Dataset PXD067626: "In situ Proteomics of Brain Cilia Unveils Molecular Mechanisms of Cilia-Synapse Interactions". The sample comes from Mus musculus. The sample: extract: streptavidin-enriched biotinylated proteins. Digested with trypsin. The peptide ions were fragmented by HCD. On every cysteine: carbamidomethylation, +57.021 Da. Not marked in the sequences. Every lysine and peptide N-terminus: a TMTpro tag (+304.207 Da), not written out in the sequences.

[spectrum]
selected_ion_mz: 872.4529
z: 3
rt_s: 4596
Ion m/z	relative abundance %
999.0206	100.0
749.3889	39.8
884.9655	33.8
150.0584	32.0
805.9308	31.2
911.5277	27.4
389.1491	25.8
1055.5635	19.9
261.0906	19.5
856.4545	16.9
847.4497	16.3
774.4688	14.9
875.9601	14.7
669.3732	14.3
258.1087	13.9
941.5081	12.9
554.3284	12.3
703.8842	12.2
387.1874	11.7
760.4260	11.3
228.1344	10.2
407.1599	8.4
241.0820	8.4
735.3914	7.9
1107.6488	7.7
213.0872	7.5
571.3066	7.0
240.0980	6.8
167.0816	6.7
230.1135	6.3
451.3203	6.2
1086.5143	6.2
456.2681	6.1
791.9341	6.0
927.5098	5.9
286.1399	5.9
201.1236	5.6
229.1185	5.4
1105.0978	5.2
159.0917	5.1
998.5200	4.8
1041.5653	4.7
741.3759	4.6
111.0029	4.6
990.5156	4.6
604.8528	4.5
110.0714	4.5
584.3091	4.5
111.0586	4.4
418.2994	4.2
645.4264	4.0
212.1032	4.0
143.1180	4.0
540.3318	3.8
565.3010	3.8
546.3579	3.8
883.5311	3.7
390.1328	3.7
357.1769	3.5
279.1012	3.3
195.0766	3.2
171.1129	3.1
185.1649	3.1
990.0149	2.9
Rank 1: LQVEHPVTECITGLDLVQEM
Confidence: very high
Not ruled out: none close
PTMs: only the fixed ones
Chemical formula: C107[13C]7H188N26[15N]2O37S2
Backbone bonds with an ion: 18 of 19
Source protein: Propionyl-CoA carboxylase alpha chain, mitochondrial (Pcca, Q91ZA3)
Measured neutral mass: 2614.337 Da
Peptide ends: one end was not made by the enzyme
Order taken from the database: P6-V7
Fragment assignments: y1 = 150.0584; y2 = 279.1012; y3 = 407.1599; b1 = 418.2994; b2 = 546.3579; b3 = 645.4264; b4 = 774.4688; b5 = 911.5277; b5(2+) = 456.2681; b7 = 1107.6488; b7(2+) = 554.3284; b8(2+) = 604.8528; b9(2+) = 669.3732; b10(2+) = 749.3889; b11(2+) = 805.9308; b12(2+) = 856.4545; b13(2+) = 884.9655; b14(2+) = 941.5081; b15(2+) = 999.0206; b16(2+) = 1055.5635; b17(2+) = 1105.0978; y2-H2O = 261.0906; y3-H2O = 389.1491; y3-NH3 = 390.1328; b12-H2O(2+) = 847.4497; b13-H2O(2+) = 875.9601; b15-H2O(2+) = 990.0149; b15-NH3(2+) = 990.5156; a5 = 883.5311; internal GL-CO = 143.1180; internal GL = 171.1129; internal VT = 201.1236; internal QV = 228.1344; internal VE = 229.1185; internal QE-CO = 230.1135; internal QE-H2O = 240.0980; internal QE = 258.1087; internal GLD = 286.1399; internal QVE = 357.1769; internal TGLD = 387.1874; imm(H) = 110.0714